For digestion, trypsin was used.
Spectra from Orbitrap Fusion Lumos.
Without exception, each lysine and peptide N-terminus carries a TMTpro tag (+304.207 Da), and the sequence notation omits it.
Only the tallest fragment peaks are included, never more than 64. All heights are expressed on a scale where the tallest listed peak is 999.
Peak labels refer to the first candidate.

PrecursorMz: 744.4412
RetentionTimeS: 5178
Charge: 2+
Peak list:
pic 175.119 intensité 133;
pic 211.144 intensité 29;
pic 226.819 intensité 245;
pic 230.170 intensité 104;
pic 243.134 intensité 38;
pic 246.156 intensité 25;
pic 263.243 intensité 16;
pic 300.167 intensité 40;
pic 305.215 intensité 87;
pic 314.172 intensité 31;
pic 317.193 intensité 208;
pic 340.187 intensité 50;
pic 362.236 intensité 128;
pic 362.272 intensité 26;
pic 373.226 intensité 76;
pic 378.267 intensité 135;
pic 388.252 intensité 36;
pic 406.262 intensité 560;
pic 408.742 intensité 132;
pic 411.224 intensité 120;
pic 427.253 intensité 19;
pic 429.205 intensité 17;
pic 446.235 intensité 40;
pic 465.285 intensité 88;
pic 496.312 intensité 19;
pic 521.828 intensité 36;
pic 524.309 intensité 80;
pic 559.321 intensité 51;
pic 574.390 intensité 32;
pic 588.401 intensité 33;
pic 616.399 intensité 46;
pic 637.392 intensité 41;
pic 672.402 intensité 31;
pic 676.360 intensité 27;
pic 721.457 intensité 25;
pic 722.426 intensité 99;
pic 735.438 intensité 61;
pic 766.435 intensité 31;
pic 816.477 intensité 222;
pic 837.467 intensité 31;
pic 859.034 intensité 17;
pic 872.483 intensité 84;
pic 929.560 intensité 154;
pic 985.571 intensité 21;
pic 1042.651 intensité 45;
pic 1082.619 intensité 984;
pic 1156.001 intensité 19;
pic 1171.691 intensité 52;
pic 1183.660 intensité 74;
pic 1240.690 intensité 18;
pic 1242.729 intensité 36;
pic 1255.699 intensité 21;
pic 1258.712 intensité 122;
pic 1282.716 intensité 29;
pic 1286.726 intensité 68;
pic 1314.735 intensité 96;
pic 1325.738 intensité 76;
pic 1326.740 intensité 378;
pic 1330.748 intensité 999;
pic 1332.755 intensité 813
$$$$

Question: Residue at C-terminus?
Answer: Residue: arginine (R).

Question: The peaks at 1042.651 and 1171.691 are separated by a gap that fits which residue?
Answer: For a gap of 129.040, the match is glutamate (E), with residue mass 129.043.

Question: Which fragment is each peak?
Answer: y1+ 175.119; int PI 211.144; int IE 243.134; y2+ 246.156; y3-NH3+ 300.167; cleaved tag 305.215; int IEA 314.172; y3+ 317.193; int PIE 340.187; a1+ 378.267; b1+ 406.262; int PIEA 411.224; int IEAI 427.253; y4-NH3+ 429.205; y4+ 446.235; int PIEAI 524.309; y5+ 559.321; a3+ 588.401; b3+ 616.399; int PIEAII 637.392; y6+ 672.402; precursor-H2O++ 735.438; b5+ 816.477; y8+ 872.483; b6+ 929.560; y9+ 985.571; b7+ 1042.651; y10+ 1082.619; b8+ 1171.691; b9+ 1242.729

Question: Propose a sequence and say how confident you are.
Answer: TPIEAIIEAAR (prob. 0.99)

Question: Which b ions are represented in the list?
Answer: b1, b3, b5, b6, b7, b8 and b9.